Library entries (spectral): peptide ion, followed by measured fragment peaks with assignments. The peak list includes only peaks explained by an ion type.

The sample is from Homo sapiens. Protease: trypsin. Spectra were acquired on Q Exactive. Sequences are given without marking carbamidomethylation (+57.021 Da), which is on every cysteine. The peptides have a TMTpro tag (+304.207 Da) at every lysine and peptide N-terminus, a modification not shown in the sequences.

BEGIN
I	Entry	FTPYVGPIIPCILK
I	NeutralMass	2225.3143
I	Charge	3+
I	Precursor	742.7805
#|peak_mz|intensity|Annotation
1|451.319|18|y1
2|553.330|12|b2
3|564.401|17|y2
4|677.484|7|y3
5|813.446|22|b4
6|912.513|22|b5
7|934.567|100|y5
END
Estimated confidence: high